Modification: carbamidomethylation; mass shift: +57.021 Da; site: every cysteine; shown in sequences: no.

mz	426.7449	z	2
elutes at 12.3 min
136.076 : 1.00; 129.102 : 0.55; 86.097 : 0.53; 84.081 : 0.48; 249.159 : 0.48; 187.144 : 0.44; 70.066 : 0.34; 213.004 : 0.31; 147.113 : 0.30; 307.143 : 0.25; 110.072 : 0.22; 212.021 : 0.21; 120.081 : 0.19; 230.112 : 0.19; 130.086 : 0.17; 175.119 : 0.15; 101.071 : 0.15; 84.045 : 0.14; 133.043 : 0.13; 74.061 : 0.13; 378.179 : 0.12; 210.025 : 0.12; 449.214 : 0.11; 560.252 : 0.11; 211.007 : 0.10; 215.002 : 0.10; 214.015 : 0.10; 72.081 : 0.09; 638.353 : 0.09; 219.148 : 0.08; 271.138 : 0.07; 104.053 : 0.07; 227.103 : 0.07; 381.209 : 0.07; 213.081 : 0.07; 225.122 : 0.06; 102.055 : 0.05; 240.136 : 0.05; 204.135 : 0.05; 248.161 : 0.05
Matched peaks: y1 (147.11) | y3 (381.21) | y5 (638.35) | y1-18 (129.10) | y1-17 (130.09) | a1 (74.06) | a2 (187.14) | E-18 immonium (84.05) | K-17 immonium (84.08) | L/I immonium (86.10) | E immonium (102.06) | Y immonium (136.08)
Candidates, best first:
1. TIKEYAK - good
PTMs: none
Formula: C39H65N9O12
Calculated monoisotopic mass: 851.4753 Da
Mass error: -0.0 ppm
Share of listed intensity explained: 49%
Backbone bonds with an ion: 3 of 6
From protein: Glycogen phosphorylase, liver form (Pygl, Q9ET01)
Protein's organism: Mus musculus
Measured neutral mass: 851.475 Da

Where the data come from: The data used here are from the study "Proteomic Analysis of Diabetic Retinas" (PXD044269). The sample analysed here came from Mus musculus. Experimental condition: strain: C57BL/6J; material: retina; extract: global proteome (no glycan enrichment). Digested with trypsin. Acquired on LTQ Orbitrap Velos with HCD.